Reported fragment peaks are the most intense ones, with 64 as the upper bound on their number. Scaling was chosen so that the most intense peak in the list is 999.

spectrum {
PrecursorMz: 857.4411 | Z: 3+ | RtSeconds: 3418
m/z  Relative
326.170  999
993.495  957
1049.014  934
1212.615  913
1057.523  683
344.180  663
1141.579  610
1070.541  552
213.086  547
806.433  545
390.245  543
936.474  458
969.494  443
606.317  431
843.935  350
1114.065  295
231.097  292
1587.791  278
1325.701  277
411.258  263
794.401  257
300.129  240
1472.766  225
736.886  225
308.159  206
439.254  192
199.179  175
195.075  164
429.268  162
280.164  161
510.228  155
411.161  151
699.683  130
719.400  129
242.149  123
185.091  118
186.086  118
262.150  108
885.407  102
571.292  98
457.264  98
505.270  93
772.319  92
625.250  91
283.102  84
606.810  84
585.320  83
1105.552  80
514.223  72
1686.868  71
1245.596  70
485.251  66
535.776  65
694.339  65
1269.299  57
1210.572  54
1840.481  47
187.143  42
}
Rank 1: ETLIQNGQVDFIAATYSITDSRK
Confidence: firm, 99%
Also possible: nothing close
Elemental formula: C112H180N30O39
Calculated mass: 2569.3024 Da
Cleavages seen: 18 of 22
Source protein: Glutamate binding protein (MSMEG_2727, A0QVX3)
Residues: 90-112
Precursor neutral mass: 2569.301 Da
Order not shown by the fragments: E1-T2, G7-Q8, S21-K23
Peak assignments:
186.086  int(GQ)
213.086  b2-H2O
231.097  b2
242.149  int(IQ)
300.129  int(QNG)
326.170  b3-H2O
344.180  b3
390.245  y3
429.268  a4
439.254  b4-H2O
457.264  b4
485.251  y8²⁺
505.270  y4
535.776  y9²⁺
571.292  y10²⁺
585.320  b5
606.317  y5
606.810  y11²⁺
719.400  y6
736.886  y13²⁺
794.401  y14²⁺
806.433  y7
843.935  y15²⁺
936.474  y17²⁺
969.494  y8
993.495  y18²⁺
1049.014  y19-NH3²⁺
1057.523  y19²⁺
1070.541  y9
1105.552  y20-NH3²⁺
1114.065  y20²⁺
1141.579  y10
1212.615  y11
1245.596  b11
1325.701  y12
1472.766  y13
1587.791  y14
1686.868  y15

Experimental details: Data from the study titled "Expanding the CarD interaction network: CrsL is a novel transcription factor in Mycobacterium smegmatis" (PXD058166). The sample originates from Mycolicibacterium smegmatis. The sample: material: cells; genotype: ApeB-FLAG; treatment: anhydrotetracycline induction; dose: 10 ng/mL anhydrotetracycline; time: stationary phase (24 h); medium: Middlebrook 7H9 with 0.2% glycerol and 0.05% Tween 80; extract: anti-FLAG immunoprecipitation eluate. The enzyme used for digestion was trypsin. The instrument in this experiment was Orbitrap Fusion Lumos; ions were fragmented by HCD.